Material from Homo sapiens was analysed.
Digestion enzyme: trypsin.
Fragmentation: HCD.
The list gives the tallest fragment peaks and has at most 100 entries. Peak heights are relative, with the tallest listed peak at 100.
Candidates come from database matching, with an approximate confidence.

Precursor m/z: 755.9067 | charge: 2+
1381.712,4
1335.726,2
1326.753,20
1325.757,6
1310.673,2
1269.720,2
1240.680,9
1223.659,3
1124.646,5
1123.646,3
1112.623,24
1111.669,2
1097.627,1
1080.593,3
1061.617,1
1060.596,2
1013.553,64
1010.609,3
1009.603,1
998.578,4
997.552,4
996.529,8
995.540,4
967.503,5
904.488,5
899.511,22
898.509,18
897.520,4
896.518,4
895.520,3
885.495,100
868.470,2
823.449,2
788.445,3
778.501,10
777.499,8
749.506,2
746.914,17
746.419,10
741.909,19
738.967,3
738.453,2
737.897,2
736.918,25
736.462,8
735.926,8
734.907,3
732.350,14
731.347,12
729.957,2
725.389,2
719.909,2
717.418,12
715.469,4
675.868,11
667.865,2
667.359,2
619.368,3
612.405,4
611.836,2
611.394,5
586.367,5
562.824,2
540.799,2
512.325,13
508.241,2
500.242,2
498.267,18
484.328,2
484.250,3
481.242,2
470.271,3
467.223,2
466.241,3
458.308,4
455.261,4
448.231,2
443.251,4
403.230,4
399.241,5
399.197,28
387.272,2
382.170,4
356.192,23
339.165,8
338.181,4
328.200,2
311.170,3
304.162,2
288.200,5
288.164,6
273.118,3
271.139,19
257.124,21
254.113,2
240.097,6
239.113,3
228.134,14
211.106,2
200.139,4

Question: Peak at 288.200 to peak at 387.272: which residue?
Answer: The spacing of 99.072 matches valine (V), whose residue mass is 99.068.

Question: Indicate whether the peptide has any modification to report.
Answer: Yes, report carbamylation on the N-terminus.

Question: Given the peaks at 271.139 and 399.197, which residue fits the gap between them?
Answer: A gap of 128.058 fits glutamine (Q), residue mass 128.059.

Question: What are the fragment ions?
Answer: y2 +IR 288.200, y3 +V 387.272, y4 +A 458.308, y5 +Q 586.367, y7 +AM 788.445, y8 +P 885.495, y8++ 443.251, y9 +Q 1013.553, y10 +V 1112.623, y11 +Q 1240.680, b2 +[Carbamyl]-VQ 271.139, b3 +Q 399.197, b4 +V 498.267, y8-NH3 868.470, y9-NH3 996.529, y11-NH3 1223.659, b2-NH3 254.113, b3-NH3 382.170, b4-NH3 481.242, a4 470.271, internal QV-CO 200.139, internal QV 228.134, internal QQ 257.124, internal QQV 356.192, internal QQVQ 484.250

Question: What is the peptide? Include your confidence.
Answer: [Carbamyl]-VQQVQPAMQAVIR, 0.99

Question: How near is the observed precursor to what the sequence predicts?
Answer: m/z (calc) = 755.9116; error = -6.4 ppm.

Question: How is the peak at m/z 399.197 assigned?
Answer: m/z 399.197, ion b3, the first 3 residues (VQQ), charge 1+.

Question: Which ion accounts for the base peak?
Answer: The signal at m/z 885.495 corresponds to y8, namely the last 8 residues (PAMQAVIR), charge 1+.

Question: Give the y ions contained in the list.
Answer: y2, y3, y4, y5, y7, y8, y9, y10 and y11.